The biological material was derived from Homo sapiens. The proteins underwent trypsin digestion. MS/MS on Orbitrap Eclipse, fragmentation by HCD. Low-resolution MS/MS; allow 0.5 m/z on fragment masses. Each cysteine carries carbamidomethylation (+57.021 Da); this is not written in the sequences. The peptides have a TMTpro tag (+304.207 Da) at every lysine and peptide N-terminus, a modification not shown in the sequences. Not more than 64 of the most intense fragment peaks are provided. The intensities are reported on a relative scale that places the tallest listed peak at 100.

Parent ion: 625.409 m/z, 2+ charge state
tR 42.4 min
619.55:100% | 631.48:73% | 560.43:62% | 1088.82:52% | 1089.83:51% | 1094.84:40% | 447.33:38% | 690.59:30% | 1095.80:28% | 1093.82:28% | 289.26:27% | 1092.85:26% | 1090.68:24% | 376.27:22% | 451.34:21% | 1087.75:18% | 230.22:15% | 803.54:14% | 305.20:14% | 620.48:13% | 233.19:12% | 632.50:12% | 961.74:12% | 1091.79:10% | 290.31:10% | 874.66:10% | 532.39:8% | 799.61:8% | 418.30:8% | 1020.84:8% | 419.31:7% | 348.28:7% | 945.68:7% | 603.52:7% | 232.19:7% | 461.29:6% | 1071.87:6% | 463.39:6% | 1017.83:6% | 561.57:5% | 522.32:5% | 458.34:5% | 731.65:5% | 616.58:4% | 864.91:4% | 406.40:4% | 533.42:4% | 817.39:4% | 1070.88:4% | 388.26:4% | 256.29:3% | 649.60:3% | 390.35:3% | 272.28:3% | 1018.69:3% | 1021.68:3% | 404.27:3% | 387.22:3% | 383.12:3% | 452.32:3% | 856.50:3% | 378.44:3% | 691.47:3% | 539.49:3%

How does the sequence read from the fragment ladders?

The precursor at m/z 625.409 with charge 2+ has a neutral mass of 1248.803 Da.

y ladder as read from the C-terminus, with water plus a proton (19.018) as the base:
y1 451.34: +432.32 = K(+304.21)
y2 522.32: +70.98 = A
y3 619.55: +97.23 = P
y4 690.59: +71.04 = A
y5 803.54: +112.95 = L/I
y6 874.66: +71.12 = A
The whole peptide (MH+) lies 375.15 above the last y ion, matching A with the terminal +304.21

Reading from the N-terminal end, the b series starts at a proton (1.007):
b1 376.27: +375.26 = A with the terminal +304.21
b2 447.33: +71.06 = A
b3 560.43: +113.10 = L/I
b4 631.48: +71.05 = A
b6 799.61: +168.13 = a gap that fits A + P (order open)
From the end of the b ladder to the whole peptide (MH+, less water): 432.19 = K(+304.21)

The spectrum is assigned to AALAPAK, calculated mass 1248.805 Da. The mass differences alone cannot distinguish L from I.

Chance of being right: 99%
Fragment ions: 451.34 [y1] | 522.32 [y2] | 619.55 [y3] | 690.59 [y4] | 803.54 [y5] | 874.66 [y6] | 376.27 [b1] | 447.33 [b2] | 560.43 [b3] | 631.48 [b4] | 799.61 [b6] | 348.28 [a1] | 532.39 [a3] | 616.58 [precursor-H2O²⁺] | 452.32 [y1 M+1] | 561.57 [b3 M+1] | 620.48 [y3 M+1] | 632.50 [b4 M+1] | 691.47 [y4 M+1]